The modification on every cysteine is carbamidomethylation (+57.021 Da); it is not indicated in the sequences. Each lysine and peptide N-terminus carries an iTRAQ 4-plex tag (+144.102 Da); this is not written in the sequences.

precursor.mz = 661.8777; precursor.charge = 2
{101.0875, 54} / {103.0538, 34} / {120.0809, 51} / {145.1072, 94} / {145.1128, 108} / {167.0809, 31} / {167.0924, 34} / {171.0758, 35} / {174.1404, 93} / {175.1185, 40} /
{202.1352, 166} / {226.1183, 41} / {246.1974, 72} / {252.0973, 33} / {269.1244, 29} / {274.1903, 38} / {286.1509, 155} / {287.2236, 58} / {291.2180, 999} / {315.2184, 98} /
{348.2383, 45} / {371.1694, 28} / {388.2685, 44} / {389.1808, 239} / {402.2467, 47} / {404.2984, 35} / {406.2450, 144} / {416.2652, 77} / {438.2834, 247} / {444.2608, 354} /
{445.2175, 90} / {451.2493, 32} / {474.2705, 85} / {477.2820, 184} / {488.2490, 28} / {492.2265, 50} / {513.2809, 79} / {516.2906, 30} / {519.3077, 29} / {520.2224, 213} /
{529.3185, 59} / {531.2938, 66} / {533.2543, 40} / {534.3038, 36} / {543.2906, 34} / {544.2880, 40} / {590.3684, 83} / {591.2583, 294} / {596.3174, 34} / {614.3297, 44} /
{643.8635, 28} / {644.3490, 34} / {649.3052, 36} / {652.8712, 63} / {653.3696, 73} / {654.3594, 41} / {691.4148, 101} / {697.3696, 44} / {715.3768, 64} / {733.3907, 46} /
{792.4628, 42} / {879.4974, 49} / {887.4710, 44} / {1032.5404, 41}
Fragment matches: y1 +K at 291.2180, y2 +D at 406.2450, y3 +A at 477.2820, y4 +L at 590.3684, y5 +T at 691.4148, y6 +T at 792.4628, y7 +S at 879.4974, b1 +G at 202.1352, b2 +L at 315.2184, b3 +E at 444.2608, b4 +S at 531.2938, b6 +TT at 733.3907, b9 +LAD at 1032.5404, y1-NH3 at 274.1903, b4-H2O at 513.2809, b5-H2O at 614.3297, b6-H2O at 715.3768, a2 at 287.2236, a3 at 416.2652, p-H2O++ at 652.8712, p-NH3++ at 653.3696
Call: GLESTTLADK
P(correct): 0.90
Monoisotopic mass: 1321.7333 Da; Intensity explained: 50%; Cleavages seen: 9 of 9; Taxon: Homo sapiens; Order taken from the database: none

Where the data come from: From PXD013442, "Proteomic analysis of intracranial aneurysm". Derived from Homo sapiens. The sample: material: brain vessel tissue; groups in itraq mix: control and three intracranial aneurysm subgroups (pooled). Proteolysis: trypsin. The mass spectrometer used was LTQ Orbitrap, with HCD as the fragmentation method.